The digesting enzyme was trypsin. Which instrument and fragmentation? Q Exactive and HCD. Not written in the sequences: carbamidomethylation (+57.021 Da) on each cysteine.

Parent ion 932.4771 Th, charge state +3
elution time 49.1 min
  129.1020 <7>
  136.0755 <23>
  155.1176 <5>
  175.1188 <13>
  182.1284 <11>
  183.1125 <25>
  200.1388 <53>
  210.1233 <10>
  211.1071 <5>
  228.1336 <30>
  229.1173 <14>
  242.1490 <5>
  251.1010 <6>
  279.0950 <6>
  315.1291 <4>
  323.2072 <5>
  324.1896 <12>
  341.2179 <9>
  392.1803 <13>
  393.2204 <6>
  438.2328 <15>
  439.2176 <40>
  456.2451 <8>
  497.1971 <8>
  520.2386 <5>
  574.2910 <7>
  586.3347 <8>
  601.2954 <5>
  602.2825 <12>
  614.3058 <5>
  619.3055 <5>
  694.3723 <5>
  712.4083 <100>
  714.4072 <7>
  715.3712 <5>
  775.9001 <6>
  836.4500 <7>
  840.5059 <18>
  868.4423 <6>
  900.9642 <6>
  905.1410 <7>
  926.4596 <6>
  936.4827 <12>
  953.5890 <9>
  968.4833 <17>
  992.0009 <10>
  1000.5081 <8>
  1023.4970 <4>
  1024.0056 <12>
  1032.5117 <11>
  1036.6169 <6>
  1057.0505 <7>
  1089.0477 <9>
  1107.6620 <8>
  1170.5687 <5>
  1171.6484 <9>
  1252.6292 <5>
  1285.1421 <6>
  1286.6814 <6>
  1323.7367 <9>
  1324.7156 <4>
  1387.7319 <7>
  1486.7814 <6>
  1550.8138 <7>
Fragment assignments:
ion	m/z
y1 +R	175.1188
y6	712.4083
y7 +K	840.5059
y8 +L	953.5890
y10 +AM[+15.9949]	1171.6484
y10++	586.3347
y11 +D	1286.6814
y12 +T	1387.7319
y12++	694.3723
y13 +Y	1550.8138
y13++	775.9001
y15++ +NA	868.4423
y17++ +AE	968.4833
y18++ +Q	1032.5117
y19++ +L	1089.0477
b2 +QV	228.1336
b3 +L	341.2179
b4 +D	456.2451
b5 +Y	619.3055
y10-CH4SO	1107.6620
y12-CH4SO	1323.7367
y17-CH4SO++	936.4827
y18-CH4SO++	1000.5081
y18-H2O++	1023.4970
y18-NH3++	1024.0056
y19-CH4SO++	1057.0505
b2-H2O	210.1233
b2-NH3	211.1071
b3-H2O	323.2072
b3-NH3	324.1896
b4-H2O	438.2328
b4-NH3	439.2176
b5-H2O	601.2954
b5-NH3	602.2825
b6-NH3	715.3712
a2	200.1388
parent-H2O+++	926.4596
internal LD	229.1173
internal LQ	242.1490
internal DY-CO	251.1010
internal DY	279.0950
internal AEN	315.1291
internal LDY	392.1803
internal DYLQ	520.2386
Imm-Y	136.0755
Top hit: QVLDYLQAENAYTDAM[+15.9949]LKPQQALR
How sure: 99%
Next best: -
Mods: oxidation on M16
Calculated monoisotopic mass: 2794.3960 Da
Explained intensity: 81%
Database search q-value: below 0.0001
Measured neutral mass: 2794.409 Da
Order not fixed by the main ion series: Q1-V2, A8-E9, N10-A11, A15-M16, P19-L23